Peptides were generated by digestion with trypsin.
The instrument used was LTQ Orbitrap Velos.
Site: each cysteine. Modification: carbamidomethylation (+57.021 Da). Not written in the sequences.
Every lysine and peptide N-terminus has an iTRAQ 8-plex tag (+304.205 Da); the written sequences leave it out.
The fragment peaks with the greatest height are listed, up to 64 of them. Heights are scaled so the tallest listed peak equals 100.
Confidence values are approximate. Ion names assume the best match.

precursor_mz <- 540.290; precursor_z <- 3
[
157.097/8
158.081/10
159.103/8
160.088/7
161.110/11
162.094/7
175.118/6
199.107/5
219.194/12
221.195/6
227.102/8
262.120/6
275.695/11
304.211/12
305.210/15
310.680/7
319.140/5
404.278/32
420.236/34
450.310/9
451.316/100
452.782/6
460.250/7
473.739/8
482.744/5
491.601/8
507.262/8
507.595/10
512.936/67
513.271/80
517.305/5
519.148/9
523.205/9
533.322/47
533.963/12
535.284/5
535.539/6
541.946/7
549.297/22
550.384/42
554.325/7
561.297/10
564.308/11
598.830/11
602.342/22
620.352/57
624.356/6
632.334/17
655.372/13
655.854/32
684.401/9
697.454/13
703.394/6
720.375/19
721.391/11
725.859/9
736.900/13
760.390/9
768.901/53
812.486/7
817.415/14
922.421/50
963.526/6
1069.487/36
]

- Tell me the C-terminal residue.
  K = lysine.

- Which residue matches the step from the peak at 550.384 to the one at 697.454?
  Difference 147.070, in line with phenylalanine (F) (residue mass 147.068).

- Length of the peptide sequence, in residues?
  Peptide length = 8 residues.

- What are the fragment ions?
  451.316 (y1 +K) | 550.384 (y2 +V) | 275.695 (y2++) | 697.454 (y3 +F) | 812.486 (y4 +D) | 404.278 (b1 +V) | 564.308 (b2 +C) | 922.421 (b5 +QDD) | 1069.487 (b6 +F) | 519.148 (internal CQDD) | 305.210 (whole tag)

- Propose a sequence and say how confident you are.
  VCQDDFVK (confidence 0.90)

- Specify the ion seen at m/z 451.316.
  m/z 451.316 is y1: the last residue (K), charge 1+.

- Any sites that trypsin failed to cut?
  There are none.

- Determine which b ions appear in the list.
  b1, b2, b5 and b6.

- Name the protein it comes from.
  AAA+ ATPase domain-containing protein (PTTT1_LOCUS45516, A0A8J9X8Y9), residues 258 to 265.